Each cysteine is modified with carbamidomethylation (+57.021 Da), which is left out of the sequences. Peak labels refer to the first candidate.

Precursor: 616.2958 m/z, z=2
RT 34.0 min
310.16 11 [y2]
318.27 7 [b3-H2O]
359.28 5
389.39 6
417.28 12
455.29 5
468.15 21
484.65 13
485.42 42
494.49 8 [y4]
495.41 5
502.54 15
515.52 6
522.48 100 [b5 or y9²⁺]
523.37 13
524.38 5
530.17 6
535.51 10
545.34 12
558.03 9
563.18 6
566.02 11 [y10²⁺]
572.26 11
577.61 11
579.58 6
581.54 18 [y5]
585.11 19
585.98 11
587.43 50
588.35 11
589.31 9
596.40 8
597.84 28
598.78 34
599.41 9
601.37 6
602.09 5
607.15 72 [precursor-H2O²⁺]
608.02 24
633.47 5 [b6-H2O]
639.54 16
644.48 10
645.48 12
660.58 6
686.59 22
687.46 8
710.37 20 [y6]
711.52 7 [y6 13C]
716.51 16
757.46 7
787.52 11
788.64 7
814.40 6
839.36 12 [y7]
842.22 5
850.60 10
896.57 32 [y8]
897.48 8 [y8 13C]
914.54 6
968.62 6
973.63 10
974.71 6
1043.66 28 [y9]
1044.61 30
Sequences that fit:
#1 TSFGEESIAYK (99%)
Modifications: none
Molecular formula: C55H82N12O20
Calculated monoisotopic mass: 1230.5768 Da
Matched intensity: 35%
Bonds covered: 8 of 10
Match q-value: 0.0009
Source protein: Laminin egflike (Domains iii and v) domain containing protein (ACA1_390170, L8GPZ0)
Residues: 214-224
Order not fixed by the main ion series: I8-A9, Y10-K11

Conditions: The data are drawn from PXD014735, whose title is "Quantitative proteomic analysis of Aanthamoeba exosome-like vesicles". The sample was taken from Acanthamoeba castellanii. Experimental condition: strain: ATCC 30010; material: extracellular vesicles from culture supernatant; medium: PYG medium (proteose peptone yeast extract glucose); extract: exosome-like vesicle protein, trypsin digest, desalted. The digestion used trypsin. Precursors were fragmented using CID; instrument: LTQ Orbitrap. Fragments were measured at unit resolution, so match them within 0.5 m/z.